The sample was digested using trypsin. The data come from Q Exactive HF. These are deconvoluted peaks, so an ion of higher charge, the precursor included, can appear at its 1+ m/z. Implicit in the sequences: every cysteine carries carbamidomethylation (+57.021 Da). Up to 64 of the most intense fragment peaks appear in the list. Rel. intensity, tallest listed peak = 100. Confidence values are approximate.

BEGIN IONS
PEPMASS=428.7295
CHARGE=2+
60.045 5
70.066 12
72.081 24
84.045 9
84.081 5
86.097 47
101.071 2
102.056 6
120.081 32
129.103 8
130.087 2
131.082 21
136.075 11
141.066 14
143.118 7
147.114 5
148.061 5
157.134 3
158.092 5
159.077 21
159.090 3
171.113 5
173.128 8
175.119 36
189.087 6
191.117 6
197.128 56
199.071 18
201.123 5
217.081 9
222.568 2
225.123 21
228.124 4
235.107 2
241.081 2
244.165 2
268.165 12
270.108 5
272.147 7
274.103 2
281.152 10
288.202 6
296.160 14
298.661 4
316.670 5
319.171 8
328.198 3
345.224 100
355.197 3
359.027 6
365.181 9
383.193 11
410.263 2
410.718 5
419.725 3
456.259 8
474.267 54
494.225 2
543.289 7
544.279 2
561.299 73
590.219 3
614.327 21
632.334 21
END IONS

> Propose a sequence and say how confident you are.
1) [Gln->pyro-Glu]-QLASEGIR (0.99)

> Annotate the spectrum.
60.045	immonium S
84.045	a1
86.097	immonium L/I
101.071	immonium Q
102.056	immonium E
131.082	internal AS-CO
141.066	internal AS-H2O
143.118	internal GI-CO
158.092	y1-NH3
159.077	internal AS
171.113	internal GI
175.119	y1
189.087	internal SE-CO
197.128	a2
199.071	internal SE-H2O
217.081	internal SE
225.123	b2
268.165	a3
272.147	y5-H2O++
274.103	internal SEG
281.152	y5++
288.202	y2
296.160	b3
316.670	y6++
328.198	y3-NH3
345.224	y3
355.197	a4
365.181	b4-H2O
383.193	b4
419.725	precursor-H2O++
456.259	y4-H2O
474.267	y4
494.225	b5-H2O
543.289	y5-H2O
561.299	y5
614.327	y6-H2O
632.334	y6

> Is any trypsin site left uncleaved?
No missed sites.